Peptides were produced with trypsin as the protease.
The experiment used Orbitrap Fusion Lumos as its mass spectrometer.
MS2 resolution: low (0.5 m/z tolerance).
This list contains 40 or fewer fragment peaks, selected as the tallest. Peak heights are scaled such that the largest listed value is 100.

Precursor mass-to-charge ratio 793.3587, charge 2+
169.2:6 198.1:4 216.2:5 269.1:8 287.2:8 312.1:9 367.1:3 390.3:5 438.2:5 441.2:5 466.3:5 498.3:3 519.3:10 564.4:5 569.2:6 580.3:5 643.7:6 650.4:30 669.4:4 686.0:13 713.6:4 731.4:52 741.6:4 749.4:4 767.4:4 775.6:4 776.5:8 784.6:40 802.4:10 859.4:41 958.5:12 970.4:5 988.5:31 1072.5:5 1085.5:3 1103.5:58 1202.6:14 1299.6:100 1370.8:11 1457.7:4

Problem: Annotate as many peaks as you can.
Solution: b2-H2O 198.1, b2 216.2, b3-H2O 269.1, b3 287.2, b4-NH3 367.1, y4 390.3, b5-NH3 466.3, y5 519.3, b6-H2O 580.3, y13^2 650.4, y14^2 686.0, y7 731.4, b8-NH3 767.4, parent-H2O^2 784.6, y8 802.4, y9 859.4, y10-H2O 970.4, y10 988.5, y11-H2O 1085.5, y11 1103.5, y12 1202.6, y13 1299.6, y14 1370.8, y15 1457.7

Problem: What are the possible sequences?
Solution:
- QSAPVDEGAPDESAGR | almost certain, 99%